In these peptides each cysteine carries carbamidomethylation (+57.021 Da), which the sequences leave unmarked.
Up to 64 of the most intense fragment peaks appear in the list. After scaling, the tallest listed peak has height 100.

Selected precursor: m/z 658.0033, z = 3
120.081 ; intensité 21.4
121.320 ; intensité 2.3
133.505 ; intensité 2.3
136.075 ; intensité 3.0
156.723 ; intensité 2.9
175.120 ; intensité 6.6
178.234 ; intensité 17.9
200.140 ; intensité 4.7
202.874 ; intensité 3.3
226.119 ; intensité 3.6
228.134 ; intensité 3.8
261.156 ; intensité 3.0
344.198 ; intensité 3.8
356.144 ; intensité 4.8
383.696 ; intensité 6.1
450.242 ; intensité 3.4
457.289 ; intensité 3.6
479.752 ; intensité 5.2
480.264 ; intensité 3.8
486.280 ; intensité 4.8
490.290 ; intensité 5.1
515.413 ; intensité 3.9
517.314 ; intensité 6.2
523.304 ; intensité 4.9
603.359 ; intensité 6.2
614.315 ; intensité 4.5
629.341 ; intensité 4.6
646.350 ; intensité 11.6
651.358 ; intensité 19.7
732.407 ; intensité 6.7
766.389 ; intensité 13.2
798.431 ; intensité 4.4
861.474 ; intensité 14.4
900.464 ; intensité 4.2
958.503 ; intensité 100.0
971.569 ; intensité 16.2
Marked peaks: 175.120 y1 +R, 490.290 y4 +AML, 603.359 y5 +L, 732.407 y6 +E, 958.503 y8 +PE, 479.752 y8²⁺, 766.389 b7, 383.696 b7²⁺, 356.144 int PEE, 651.358 int PRPTAQ, 120.081 imm. F
Proposed sequence: DPRPTAQFTPEELAMLR
Estimated probability: 0.90
Modified residues: none
Molecular formula: C86H138N24O27S
Precursor error: -0.2 ppm
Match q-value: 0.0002
Species: Trichoplusia ni
Stretches of unproven order: D1-Q7, F8-T9, P10-E11, A14-L16

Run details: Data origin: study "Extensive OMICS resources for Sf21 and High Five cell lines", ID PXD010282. The study covers Spodoptera frugiperda and Trichoplusia ni. Conditions of this sample: strain: High Five; material: cells; extract: tryptic peptides, high pH reversed-phase prefractionated; method: MaxQuant Andromeda peak list, HCD FTMS. Enzymatic digestion was performed using trypsin. Fragment peaks have been charge-reduced to 1+ wherever their charge could be determined.